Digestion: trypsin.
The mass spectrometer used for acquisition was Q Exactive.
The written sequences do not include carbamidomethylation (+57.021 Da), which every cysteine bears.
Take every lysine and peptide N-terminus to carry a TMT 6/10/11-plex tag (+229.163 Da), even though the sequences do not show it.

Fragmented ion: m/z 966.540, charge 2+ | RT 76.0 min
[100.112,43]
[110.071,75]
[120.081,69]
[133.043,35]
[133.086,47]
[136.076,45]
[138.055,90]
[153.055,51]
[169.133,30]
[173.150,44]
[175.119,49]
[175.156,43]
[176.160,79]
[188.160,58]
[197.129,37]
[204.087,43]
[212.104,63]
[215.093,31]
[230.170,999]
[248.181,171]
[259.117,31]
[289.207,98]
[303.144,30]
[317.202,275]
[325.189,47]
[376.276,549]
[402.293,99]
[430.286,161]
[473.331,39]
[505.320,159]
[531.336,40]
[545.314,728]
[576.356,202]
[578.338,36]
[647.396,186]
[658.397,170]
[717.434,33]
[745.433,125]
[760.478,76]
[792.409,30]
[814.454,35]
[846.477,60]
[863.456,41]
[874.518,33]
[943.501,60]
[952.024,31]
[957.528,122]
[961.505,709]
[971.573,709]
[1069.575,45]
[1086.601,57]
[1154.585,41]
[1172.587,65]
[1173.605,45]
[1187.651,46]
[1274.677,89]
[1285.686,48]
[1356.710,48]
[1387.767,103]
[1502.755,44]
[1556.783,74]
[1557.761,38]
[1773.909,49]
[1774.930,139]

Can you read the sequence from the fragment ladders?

The 2+ precursor at m/z 966.540 corresponds to a neutral mass of 1931.065 Da.

Reading from the C-terminal end, the y series starts at water plus a proton (19.018):
y1 376.276: +357.258 = K(+229.16)
y2 505.320: +129.044 = E
y3 576.356: +71.036 = A
y4 647.396: +71.040 = A
y5 760.478: +113.082 = L/I
y6 874.518: +114.040 = N
y7 971.573: +97.055 = P
y8 1086.601: +115.028 = D
y9 1187.651: +101.050 = T
y10 1274.677: +87.026 = S
y11 1387.767: +113.090 = L/I
The gap from the last y ion to the whole peptide (MH+) is 544.31, which corresponds to a gap that this step does not resolve

With a proton (1.007) as the starting point, the b ladder from the N-terminus reads:
b1 317.202: +316.195 = S with the terminal +229.16
b2 430.286: +113.084 = L/I
b3 545.314: +115.028 = D
b4 658.397: +113.083 = L/I
b5 745.433: +87.036 = S
b6 846.477: +101.044 = T
b7 961.505: +115.028 = D
b ion 1285.686: +324.181 = a gap that this step does not resolve
b ion 1356.710: +71.024 = A
Going from the last b ion to the whole peptide (MH+ minus water): 557.35 = a gap that this step does not resolve

The matching sequence is SLDLSTDPNLAAEK, which has a calculated mass of 1931.062 Da. Telling L from I takes more than these masses.

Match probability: 99%
Peak annotations: PN internal at 212.104, tag ion at 230.170, a1 at 289.207, b1 at 317.202, PNL internal at 325.189, y1 at 376.276, a2 at 402.293, b2 at 430.286, y2 at 505.320, b3 at 545.314, y3 at 576.356, y4 at 647.396, b4 at 658.397, a5 at 717.434, b5 at 745.433, y5 at 760.478, b6 at 846.477, y6 at 874.518, b7-H2O at 943.501, prec-H2O++ at 957.528, b7 at 961.505, y7 at 971.573, y8-NH3 at 1069.575, y8 at 1086.601, b9-H2O at 1154.585, y9 at 1187.651, y10 at 1274.677, b10 at 1285.686, b11 at 1356.710, y11 at 1387.767